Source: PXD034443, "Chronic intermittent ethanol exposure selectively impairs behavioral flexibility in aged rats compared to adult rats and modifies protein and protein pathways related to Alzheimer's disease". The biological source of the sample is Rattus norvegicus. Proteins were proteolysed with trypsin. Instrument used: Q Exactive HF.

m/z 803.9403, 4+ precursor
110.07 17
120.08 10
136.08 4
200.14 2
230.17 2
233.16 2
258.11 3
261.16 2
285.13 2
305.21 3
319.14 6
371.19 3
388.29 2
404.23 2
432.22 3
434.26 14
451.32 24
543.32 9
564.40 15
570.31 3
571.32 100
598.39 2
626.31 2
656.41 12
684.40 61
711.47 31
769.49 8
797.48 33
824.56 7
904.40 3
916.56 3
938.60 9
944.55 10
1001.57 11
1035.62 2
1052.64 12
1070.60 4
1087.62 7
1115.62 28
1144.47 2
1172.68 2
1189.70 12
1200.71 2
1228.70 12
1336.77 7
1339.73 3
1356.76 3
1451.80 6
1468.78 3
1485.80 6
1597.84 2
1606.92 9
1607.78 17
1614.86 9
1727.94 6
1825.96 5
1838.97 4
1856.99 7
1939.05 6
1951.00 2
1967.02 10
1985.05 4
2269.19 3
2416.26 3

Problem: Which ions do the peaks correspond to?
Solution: {"y(1) +K[TMTpro]": 451.32, "y(2) +L": 564.40, "y(3) +F": 711.47, "y(4) +I": 824.56, "y(5) +N": 938.60, "y(6) +N": 1052.64, "y(7) +H": 1189.70, "y(8) +F": 1336.77, "y(9) +D": 1451.80, "y(10) +Y": 1614.86, "y(11) +I": 1727.94, "y(12) +E": 1856.99, "y(13) +Q": 1985.05, "y(16) +GNI": 2269.19, "y(17) +F": 2416.26, "b(1) +[TMTpro]-E": 434.26, "b(2) +H": 571.32, "b(3) +I": 684.40, "b(4) +I": 797.48, "b(5) +F": 944.55, "b(6) +G": 1001.57, "b(7) +N": 1115.62, "b(8) +I": 1228.70, "b(9) +Q": 1356.76, "b(10) +E": 1485.80, "y(6)-NH3": 1035.62, "y(7)-NH3": 1172.68, "y(10)-NH3": 1597.84, "y(12)-H2O": 1838.97, "y(13)-H2O": 1967.02, "b(9)-NH3": 1339.73, "b(10)-NH3": 1468.78, "a(2)": 543.32, "a(3)": 656.41, "a(4)": 769.49, "a(5)": 916.56, "a(7)": 1087.62, "a(8)": 1200.71, "internal IF-CO": 233.16, "internal QE": 258.11, "internal IF": 261.16, "internal FH": 285.13, "internal FGN": 319.14, "internal IQE": 371.19, "internal IFGN": 432.22, "imm(H)": 110.07, "imm(F)": 120.08, "imm(Y)": 136.08, "whole tag": 305.21}

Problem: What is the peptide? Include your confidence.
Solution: [TMTpro]-EHIIFGNIQEIYDFHNNIFLK[TMTpro] (confident, 99%)

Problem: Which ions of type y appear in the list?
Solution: y1, y2, y3, y4, y5, y6, y7, y8, y9, y10, y11, y12, y13, y16 and y17.

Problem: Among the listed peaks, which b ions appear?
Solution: b1, b2, b3, b4, b5, b6, b7, b8, b9 and b10.